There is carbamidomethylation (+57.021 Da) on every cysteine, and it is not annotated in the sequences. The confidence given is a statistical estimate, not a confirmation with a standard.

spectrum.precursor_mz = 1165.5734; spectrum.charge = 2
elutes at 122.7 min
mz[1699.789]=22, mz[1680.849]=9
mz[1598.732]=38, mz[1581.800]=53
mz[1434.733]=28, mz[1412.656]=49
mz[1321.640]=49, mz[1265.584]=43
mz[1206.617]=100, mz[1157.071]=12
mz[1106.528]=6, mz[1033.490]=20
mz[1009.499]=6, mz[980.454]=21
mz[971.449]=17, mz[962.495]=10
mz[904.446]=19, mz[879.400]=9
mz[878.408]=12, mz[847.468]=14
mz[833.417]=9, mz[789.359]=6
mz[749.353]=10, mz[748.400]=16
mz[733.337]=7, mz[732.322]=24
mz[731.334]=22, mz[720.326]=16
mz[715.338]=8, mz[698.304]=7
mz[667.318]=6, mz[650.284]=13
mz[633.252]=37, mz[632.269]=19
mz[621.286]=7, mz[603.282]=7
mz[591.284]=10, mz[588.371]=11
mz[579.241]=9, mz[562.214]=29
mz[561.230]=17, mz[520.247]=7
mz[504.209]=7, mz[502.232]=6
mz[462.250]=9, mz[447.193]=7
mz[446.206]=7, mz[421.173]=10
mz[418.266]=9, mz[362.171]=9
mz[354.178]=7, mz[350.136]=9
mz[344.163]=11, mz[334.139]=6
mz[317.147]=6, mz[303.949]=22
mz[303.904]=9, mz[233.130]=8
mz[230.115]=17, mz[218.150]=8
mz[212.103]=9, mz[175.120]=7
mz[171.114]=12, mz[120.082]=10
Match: QTSFDAVFLDPFDVCGLTVAK - high
Modifications: only the fixed ones
Calculated monoisotopic mass: 2329.1300 Da
Precursor error: +0.9 ppm
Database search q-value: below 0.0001
From protein: UDP-glucuronosyltransferase 1A7 (Ugt1a7, Q6ZQM8)
Protein positions: 140-160
Observed mass: 2329.132 Da
Residues whose order the peaks leave open: Q1-T2, F4-D5, P11-F12, G16-L17, T18-V19, A20-K21
Explained peaks: {"120.082": "imm. F", "212.103": "b2-H2O", "218.150": "y2", "230.115": "b2", "317.147": "b3", "334.139": "int(FDA)", "350.136": "int(SFD)", "362.171": "int(FDV)", "418.266": "y4", "421.173": "int(SFDA)", "446.206": "b4-H2O", "447.193": "b4-NH3", "561.230": "b5-H2O", "562.214": "b5-NH3", "579.241": "b5", "588.371": "y6", "632.269": "b6-H2O", "633.252": "b6-NH3", "650.284": "b6", "731.334": "b7-H2O", "732.322": "b7-NH3", "748.400": "y7", "749.353": "b7", "847.468": "y8", "878.408": "b8-H2O", "879.400": "b8-NH3", "962.495": "y9", "1009.499": "b9", "1106.528": "b10-H2O", "1157.071": "parent-NH3^2+", "1206.617": "y11", "1321.640": "y12", "1434.733": "y13", "1581.800": "y14", "1680.849": "y15"}
Further peaks fit a co-eluting peptide: VASNPYTWFTMEALEETWR (2+), giving b2 171.114, y1 175.120, y6 833.417, y7 904.446, y8 1033.490, y10 1265.584, y11 1412.656, y12 1598.732, y13 1699.789

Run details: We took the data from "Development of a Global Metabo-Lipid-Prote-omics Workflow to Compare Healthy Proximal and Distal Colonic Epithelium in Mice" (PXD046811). The sample under study is from Mus musculus. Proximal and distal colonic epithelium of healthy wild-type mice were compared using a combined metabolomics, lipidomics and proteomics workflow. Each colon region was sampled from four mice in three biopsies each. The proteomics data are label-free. The sample: genotype: wild type; health: healthy. enzyme=trypsin. Instrument and fragmentation method: Q Exactive HF-X, HCD.